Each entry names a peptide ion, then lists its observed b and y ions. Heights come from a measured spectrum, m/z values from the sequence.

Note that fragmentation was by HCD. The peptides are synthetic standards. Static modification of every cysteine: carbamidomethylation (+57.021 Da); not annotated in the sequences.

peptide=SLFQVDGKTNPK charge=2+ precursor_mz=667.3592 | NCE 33
147.113 47 y1
201.123 60 b2
244.166 32 y2
348.192 22 b3
358.208 9 y3
459.256 13 y4
476.250 12 b4
493.767 14 y9^2
567.301 60 y10^2
644.373 37 y6
759.400 79 y7
858.468 100 y8
986.527 45 y9
1133.595 39 y10

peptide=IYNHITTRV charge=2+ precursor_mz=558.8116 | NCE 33
118.086 4 y1
274.187 3 y2
277.155 26 b2
363.716 63 y6^2
371.698 5 b6^2
375.235 10 y3
391.198 9 b3
420.738 55 y7^2
476.283 98 y4
500.272 30 b8^2
502.270 48 y8^2
528.257 19 b4
589.367 100 y5
641.341 9 b5
726.426 63 y6
742.388 6 b6
840.469 94 y7
1003.532 24 y8

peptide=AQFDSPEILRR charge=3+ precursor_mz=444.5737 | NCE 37
175.119 29 y1
200.103 17 b2
279.198 11 y4^2
331.220 1 y2
343.719 1 y5^2
392.245 30 y6^2
435.761 100 y7^2
444.304 6 y3
493.275 21 y8^2
557.388 4 y4
566.809 33 y9^2
686.431 3 y5
783.484 5 y6
870.516 2 y7

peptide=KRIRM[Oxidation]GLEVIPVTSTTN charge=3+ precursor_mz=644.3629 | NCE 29
133.061 50 y1
234.108 57 y2
550.324 14 b9^2
606.866 86 b10^2
704.927 100 b12^2
755.450 29 b13^2
798.966 21 b14^2
849.490 21 b15^2
900.014 14 b16^2

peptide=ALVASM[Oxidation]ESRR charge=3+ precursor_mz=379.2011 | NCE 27
175.119 5 y1
185.128 20 b2
209.630 2 y3^2
284.197 3 b3
347.669 1 y5^2
391.185 12 y6^2
418.252 1 y3
426.703 56 y7^2
476.237 100 y8^2
532.779 6 y9^2

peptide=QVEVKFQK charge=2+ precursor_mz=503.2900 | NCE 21
147.113 21 y1
228.134 35 b2
275.171 6 y2
325.205 9 y5^2
357.177 9 b3
389.727 4 y6^2
422.240 21 y3
430.237 10 b7^2
439.261 6 y7^2
456.245 2 b4
550.335 28 y4
649.403 28 y5
731.409 2 b6
778.446 100 y6
859.467 11 b7
877.514 10 y7

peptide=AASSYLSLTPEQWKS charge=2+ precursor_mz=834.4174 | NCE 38
143.081 80 b2
230.114 31 b3
234.145 54 y2
317.146 11 b4
420.224 37 y3
480.209 11 b5
548.283 29 y4
593.293 6 b6
677.325 9 y5
774.378 100 y6
875.426 34 y7
988.510 9 y8
1075.542 26 y9
1188.626 11 y10

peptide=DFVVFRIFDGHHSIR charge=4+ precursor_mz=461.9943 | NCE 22
256.651 1 y4^2
263.103 14 b2
353.691 6 y6^2
362.171 3 b3
462.246 23 y11^3
484.738 1 y8^2
495.269 46 y12^3
512.294 2 y4
528.292 100 y13^3
577.314 2 y14^3
877.493 2 b7